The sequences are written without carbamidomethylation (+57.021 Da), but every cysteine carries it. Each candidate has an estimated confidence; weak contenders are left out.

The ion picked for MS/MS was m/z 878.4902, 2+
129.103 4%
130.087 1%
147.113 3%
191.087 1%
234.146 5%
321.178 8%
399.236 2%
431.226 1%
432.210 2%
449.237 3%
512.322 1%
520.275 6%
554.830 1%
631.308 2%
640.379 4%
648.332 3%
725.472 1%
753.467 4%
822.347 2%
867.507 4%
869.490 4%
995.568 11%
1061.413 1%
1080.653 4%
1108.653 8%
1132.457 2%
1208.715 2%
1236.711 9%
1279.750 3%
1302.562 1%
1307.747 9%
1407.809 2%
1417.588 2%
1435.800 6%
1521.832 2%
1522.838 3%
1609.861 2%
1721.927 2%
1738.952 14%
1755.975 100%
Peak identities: 147.113 = y1; 234.146 = y2; 321.178 = y3; 449.237 = y4; 520.275 = y5; 648.332 = y6; 399.236 = b3; 512.322 = b4; 640.379 = b5; 753.467 = b6; 867.507 = b7; 995.568 = b8; 1108.653 = b9; 554.830 = b9^2; 1236.711 = b10; 1307.747 = b11; 1435.800 = b12; 1522.838 = b13; 1609.861 = b14; 129.103 = y1-H2O; 130.087 = y1-NH3; 431.226 = y4-H2O; 432.210 = y4-NH3; 631.308 = y6-NH3; 725.472 = a6; 1080.653 = a9; 1208.715 = a10; 1279.750 = a11; 1407.809 = a12; 869.490 = p-H2O^2; 1755.975 = p
First choice: RLELQLNQLQAQSSK (near certain, 99%)
Mods: none; Elemental formula: C74H130N24O25; Monoisotopic mass: 1754.9639 Da; Precursor mass error: +1.1 ppm; Matched intensity: 89%; Cleavages seen: 12 of 14; From protein: PspA/IM30 family protein (SRIMR7_30185, A0ABY3ZD84); Location: 53-67; Species: Streptomyces rimosus; Observed mass: 1754.966 Da; Order taken from the database: R1-E3

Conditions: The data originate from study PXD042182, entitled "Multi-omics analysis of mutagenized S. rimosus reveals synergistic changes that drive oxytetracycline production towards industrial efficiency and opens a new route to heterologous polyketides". In terms of species, the sample is from Streptomyces rimosus subsp. rimosus. Experimental condition: material: cells. Protease: trypsin. The instrument in this experiment was Q Exactive HF. Multiply charged fragments may be listed at their singly charged m/z, since the data were charge-deconvoluted.